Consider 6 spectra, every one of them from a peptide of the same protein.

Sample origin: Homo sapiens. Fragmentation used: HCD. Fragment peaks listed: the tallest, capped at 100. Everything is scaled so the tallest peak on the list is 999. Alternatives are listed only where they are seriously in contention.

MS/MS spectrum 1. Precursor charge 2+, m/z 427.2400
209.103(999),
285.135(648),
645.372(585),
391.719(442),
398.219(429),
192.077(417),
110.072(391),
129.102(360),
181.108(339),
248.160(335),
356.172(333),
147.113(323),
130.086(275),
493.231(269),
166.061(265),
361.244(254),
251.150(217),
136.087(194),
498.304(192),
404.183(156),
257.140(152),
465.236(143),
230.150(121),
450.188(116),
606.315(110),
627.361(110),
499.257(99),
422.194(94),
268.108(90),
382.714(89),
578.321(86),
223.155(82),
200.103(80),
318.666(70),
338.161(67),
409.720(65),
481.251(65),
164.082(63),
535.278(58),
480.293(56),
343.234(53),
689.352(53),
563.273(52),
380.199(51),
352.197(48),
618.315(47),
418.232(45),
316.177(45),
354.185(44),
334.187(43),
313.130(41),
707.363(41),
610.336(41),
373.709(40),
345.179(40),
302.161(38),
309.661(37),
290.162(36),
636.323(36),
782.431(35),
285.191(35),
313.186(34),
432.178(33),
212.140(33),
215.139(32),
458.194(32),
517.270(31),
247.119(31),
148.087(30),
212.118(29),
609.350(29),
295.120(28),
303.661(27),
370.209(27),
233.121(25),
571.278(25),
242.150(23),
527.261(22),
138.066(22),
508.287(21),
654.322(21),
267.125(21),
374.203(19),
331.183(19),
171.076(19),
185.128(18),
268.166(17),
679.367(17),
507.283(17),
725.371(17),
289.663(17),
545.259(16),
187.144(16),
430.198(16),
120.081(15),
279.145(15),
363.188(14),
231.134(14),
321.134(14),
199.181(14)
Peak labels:
110.072: imm(H)
120.081: imm(F)
129.102: y1-H2O
130.086: y1-NH3
147.113: y1
181.108: a2
187.144: LT-CO internal
209.103: b2
215.139: LT internal
223.155: HL-CO internal
230.150: y2-H2O
231.134: y2-NH3
247.119: b4++
248.160: y2
251.150: HL internal
257.140: HF-CO internal
285.135: HF internal
303.661: b5++
334.187: HLT-H2O internal
338.161: b3-H2O
343.234: y3-H2O
345.179: b6-H2O++
352.197: HLT internal
354.185: b6++
356.172: b3
361.244: y3
382.714: y6-H2O++
391.719: y6++
398.219: FHL internal
418.232: precursor-H2O++
422.194: HFH internal
465.236: a4
480.293: y4-H2O
493.231: b4
498.304: y4
535.278: HFHL internal
578.321: a5
606.315: b5
627.361: y5-H2O
645.372: y5
679.367: a6
689.352: b6-H2O
707.363: b6
782.431: y6
Putative IDs:
- AHFHLTK - fairly confident

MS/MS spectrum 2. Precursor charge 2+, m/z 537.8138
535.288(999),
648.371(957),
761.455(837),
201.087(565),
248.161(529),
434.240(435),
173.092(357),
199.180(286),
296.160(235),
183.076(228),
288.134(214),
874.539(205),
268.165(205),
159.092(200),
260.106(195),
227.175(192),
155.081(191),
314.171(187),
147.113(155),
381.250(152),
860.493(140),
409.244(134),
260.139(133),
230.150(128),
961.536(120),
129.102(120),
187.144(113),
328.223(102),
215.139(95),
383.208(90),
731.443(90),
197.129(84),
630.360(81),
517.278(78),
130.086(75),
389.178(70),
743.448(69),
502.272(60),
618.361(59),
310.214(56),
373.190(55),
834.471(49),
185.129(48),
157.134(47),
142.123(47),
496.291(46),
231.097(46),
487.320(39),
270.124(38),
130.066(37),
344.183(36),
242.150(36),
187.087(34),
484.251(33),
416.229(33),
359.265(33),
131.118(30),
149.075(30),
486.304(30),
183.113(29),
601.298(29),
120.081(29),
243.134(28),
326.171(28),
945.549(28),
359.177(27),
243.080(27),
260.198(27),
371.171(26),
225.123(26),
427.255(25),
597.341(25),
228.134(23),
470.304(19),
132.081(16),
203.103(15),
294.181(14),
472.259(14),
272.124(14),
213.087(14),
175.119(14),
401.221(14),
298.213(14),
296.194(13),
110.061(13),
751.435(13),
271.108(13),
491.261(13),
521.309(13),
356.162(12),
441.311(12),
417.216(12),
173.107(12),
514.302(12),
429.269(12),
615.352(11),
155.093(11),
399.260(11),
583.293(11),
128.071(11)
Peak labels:
129.102: y1-H2O
130.086: y1-NH3
147.113: y1
157.134: AI-CO internal
159.092: imm(W)
173.092: a2
183.076: b2-H2O
185.129: AI internal
187.144: IT-CO internal
197.129: IT-H2O internal
199.180: IL-CO internal
201.087: b2
215.139: IT internal
227.175: IL internal
230.150: y2-H2O
248.161: y2
260.139: TW-CO internal
270.124: TW-H2O internal
288.134: TW internal
296.160: b3-H2O
298.213: AIL internal
310.214: LIT-H2O internal
314.171: b3
328.223: LIT internal
383.208: ITW-H2O internal
399.260: a4
401.221: ITW internal
409.244: b4-H2O
416.229: y3-H2O
417.216: y3-NH3
427.255: b4
434.240: y3
514.302: LITW internal
517.278: y4-H2O
535.288: y4
630.360: y5-H2O
648.371: y5
743.448: y6-H2O
761.455: y6
874.539: y7
Putative IDs:
- EAILITWTK - confident

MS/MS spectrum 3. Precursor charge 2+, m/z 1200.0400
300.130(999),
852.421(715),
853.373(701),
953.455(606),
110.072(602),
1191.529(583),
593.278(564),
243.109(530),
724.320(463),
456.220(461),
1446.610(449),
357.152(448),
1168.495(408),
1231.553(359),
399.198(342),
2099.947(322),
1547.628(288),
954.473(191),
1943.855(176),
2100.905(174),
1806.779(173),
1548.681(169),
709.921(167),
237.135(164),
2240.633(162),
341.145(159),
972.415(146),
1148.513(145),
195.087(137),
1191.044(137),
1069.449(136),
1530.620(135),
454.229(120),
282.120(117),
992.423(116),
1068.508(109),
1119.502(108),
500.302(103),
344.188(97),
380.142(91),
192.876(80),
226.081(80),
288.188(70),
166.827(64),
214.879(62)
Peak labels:
110.072: imm(H)
195.087: HG internal
226.081: b2-NH3
237.135: VH internal
243.109: b2
282.120: y3-H2O
300.130: y3
341.145: PEN internal
357.152: b3
380.142: YDT internal
399.198: y4
454.229: PENI internal
456.220: b4
593.278: b5
724.320: b6
852.421: y8
853.373: b7
953.455: y9
972.415: y17++
992.423: b17-NH3++
1068.508: y10
1069.449: b9
1168.495: b10
1191.044: precursor-H2O++
1191.529: precursor-NH3++
1231.553: y11
1446.610: b12
1530.620: b13-NH3
1547.628: b13
1806.779: y16
1943.855: y17
2099.947: b18
Putative IDs:
- NQNVHMESEVYDTPENIVHGS - fairly confident

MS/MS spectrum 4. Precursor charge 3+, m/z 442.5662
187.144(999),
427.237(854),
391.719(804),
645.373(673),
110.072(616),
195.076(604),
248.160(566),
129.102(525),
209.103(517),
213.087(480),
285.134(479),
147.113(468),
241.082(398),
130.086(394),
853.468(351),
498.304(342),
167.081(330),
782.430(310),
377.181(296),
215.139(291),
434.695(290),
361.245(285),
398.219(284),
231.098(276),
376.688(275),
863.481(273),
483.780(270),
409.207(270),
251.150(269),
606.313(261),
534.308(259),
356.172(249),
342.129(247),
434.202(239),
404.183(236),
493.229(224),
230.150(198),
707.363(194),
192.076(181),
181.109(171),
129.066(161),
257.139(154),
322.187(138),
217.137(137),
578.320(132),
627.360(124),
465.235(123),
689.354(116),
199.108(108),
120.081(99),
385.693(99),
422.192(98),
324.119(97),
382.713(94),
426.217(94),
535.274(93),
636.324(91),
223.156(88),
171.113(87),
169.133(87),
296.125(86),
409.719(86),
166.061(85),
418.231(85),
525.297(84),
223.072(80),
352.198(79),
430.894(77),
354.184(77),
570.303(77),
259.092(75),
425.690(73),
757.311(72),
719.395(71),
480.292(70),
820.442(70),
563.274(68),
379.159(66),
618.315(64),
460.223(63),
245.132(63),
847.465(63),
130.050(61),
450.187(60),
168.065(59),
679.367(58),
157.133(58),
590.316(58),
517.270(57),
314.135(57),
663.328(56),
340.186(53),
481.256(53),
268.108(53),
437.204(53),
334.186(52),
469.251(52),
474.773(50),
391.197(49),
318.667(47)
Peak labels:
110.072: imm(H)
120.081: imm(F)
129.102: y1-H2O
130.086: y1-NH3
147.113: y1
181.109: AH-CO internal
187.144: TL-CO internal
209.103: AH internal
215.139: TL internal
223.156: HL-CO internal
230.150: y2-H2O
231.098: a2
241.082: b2-H2O
248.160: y2
251.150: HL internal
257.139: HF-CO internal
259.092: b2
285.134: HF internal
322.187: LAH internal
334.186: HLT-H2O internal
342.129: b3-H2O
352.198: HLT internal
356.172: AHF internal
361.245: y3
382.713: y6-H2O++
391.719: y6++
398.219: FHL internal
418.231: y7-H2O++
422.192: HFH internal
427.237: y7++
474.773: y8-H2O++
480.292: y4-H2O
483.780: y8++
493.229: AHFH internal
498.304: y4
525.297: y9-H2O++
534.308: y9++
535.274: HFHL internal
590.316: y10-NH3++
627.360: y5-H2O
645.373: y5
782.430: y6
853.468: y7
Putative IDs:
- EETLAHFHLTK - confident

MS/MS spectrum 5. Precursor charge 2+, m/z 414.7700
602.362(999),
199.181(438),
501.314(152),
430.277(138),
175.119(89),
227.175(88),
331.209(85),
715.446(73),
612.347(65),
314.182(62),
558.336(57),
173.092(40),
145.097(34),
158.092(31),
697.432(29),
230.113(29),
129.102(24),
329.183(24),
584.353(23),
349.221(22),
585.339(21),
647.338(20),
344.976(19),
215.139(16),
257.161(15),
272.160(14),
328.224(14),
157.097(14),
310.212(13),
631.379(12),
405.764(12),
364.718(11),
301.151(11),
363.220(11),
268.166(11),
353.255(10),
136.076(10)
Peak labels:
129.102: VG-CO internal
145.097: TA-CO internal
157.097: VG internal
158.092: y1-NH3
173.092: TA internal
175.119: y1
199.181: a2
215.139: IT internal
227.175: b2
257.161: y2-NH3
272.160: TAV internal
310.212: b3-H2O
314.182: y3-NH3
328.224: b3
329.183: TAVG internal
331.209: y3
349.221: y7-H2O++
405.764: precursor-H2O++
430.277: y4
501.314: y5
584.353: y6-H2O
585.339: y6-NH3
602.362: y6
697.432: y7-H2O
715.446: y7
Putative IDs:
- LITAVGVR - confident

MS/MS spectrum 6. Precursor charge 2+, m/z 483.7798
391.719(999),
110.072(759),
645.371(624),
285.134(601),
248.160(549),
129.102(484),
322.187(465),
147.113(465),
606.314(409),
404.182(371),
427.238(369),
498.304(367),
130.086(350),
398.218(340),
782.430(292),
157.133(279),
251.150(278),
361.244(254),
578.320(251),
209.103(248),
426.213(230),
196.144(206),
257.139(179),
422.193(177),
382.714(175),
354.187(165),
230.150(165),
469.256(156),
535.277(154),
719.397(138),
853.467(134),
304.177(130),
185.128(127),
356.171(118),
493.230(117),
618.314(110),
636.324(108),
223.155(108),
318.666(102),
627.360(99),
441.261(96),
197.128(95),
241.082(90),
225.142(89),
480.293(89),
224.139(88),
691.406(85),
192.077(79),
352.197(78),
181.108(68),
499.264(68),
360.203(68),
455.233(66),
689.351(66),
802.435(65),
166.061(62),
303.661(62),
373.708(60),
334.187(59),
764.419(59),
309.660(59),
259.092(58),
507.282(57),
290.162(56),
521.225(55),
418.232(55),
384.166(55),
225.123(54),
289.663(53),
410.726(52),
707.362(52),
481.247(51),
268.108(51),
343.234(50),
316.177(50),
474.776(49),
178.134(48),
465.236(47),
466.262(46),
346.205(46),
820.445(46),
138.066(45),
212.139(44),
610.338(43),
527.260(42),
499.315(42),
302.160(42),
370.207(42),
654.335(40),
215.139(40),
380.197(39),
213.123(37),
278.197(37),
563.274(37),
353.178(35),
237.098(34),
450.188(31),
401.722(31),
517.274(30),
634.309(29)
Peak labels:
110.072: imm(H)
129.102: y1-H2O
130.086: y1-NH3
147.113: y1
157.133: a2
181.108: AH-CO internal
185.128: b2
197.128: LT-H2O internal
209.103: AH internal
215.139: LT internal
223.155: HL-CO internal
230.150: y2-H2O
248.160: y2
251.150: HL internal
257.139: HF-CO internal
285.134: HF internal
303.661: b5++
304.177: b3-H2O
322.187: b3
334.187: HLT-H2O internal
343.234: y3-H2O
352.197: HLT internal
356.171: AHF internal
360.203: b6++
361.244: y3
382.714: y6-H2O++
391.719: y6++
398.218: FHL internal
401.722: b7-H2O++
410.726: b7++
418.232: y7-H2O++
422.193: HFH internal
427.238: y7++
441.261: a4
469.256: b4
474.776: precursor-H2O++
480.293: y4-H2O
493.230: AHFH internal
498.304: y4
499.264: FHLT internal
535.277: HFHL internal
578.320: a5
606.314: b5
627.360: y5-H2O
645.371: y5
691.406: a6
719.397: b6
764.419: y6-H2O
782.430: y6
802.435: b7-H2O
820.445: b7
853.467: y7
Putative IDs:
- LAHFHLTK - confident

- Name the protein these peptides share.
  Hexokinase-1 (HK1, P19367).

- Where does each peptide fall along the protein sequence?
  NQNVHMESEVYDTPENIVHGS (102-122), EAILITWTK (165-173), EETLAHFHLTK (471-481), LAHFHLTK (474-481), AHFHLTK (475-481), LITAVGVR (903-910).

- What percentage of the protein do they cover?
  49 of 917 residues covered (5%).